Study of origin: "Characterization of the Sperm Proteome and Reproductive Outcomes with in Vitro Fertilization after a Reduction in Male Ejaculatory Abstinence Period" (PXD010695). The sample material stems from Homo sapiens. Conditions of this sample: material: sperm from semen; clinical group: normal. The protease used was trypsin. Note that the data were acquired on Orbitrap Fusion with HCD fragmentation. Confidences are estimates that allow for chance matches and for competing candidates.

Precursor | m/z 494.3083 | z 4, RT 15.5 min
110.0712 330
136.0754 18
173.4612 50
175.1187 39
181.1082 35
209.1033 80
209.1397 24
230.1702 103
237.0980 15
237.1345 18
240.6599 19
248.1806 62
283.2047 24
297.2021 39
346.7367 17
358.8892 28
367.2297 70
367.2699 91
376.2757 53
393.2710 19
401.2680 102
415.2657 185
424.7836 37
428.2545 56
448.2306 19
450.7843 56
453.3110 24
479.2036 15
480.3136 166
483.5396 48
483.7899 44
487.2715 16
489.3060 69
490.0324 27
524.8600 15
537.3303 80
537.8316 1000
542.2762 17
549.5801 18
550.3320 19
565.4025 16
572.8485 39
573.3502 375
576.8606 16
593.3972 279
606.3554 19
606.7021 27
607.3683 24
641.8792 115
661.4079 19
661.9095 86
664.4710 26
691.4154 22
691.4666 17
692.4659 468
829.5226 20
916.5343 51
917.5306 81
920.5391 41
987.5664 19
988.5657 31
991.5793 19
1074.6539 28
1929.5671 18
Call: (tmt)-HLLVHAPEDK(tmt)K(tmt)
P(correct): 99%
Alternatives: none close
Mods: a TMT 6/10/11-plex tag on the N-terminus, a TMT 6/10/11-plex tag on K10 and a TMT 6/10/11-plex tag on K11
Monoisotopic mass: 1973.2031 Da
Mass error: +0.5 ppm
Bond coverage: 10 of 10
Source protein: ATP-citrate synthase (ACLY, P53396)
Protein positions: 168-178
Species: Homo sapiens
Precursor neutral mass: 1973.204 Da
Residues the ladder does not order: none
Peak identities: 537.8316 y5^2; 692.4659 b4; 573.3502 y6^2; 110.0712 immonium H; 593.3972 b3; 415.2657 b5^2; 480.3136 b2; 641.8792 y7^2; 230.1702 tag ion; 367.2699 y2^2; 209.1033 internal HA; 367.2297 b1; 489.3060 y4^2; 450.7843 b6^2; 428.2545 y7^3; 376.2757 y1; 297.2021 b3^2; 424.7836 y3^2; 181.1082 internal HA-CO; 358.8892 y5^3; 1074.6539 y5; 664.4710 a4; 209.1397 internal VH-CO; 691.4154 y8^2; 829.5226 b5; 240.6599 b2^2; 237.1345 internal VH; 346.7367 b4^2; 565.4025 a3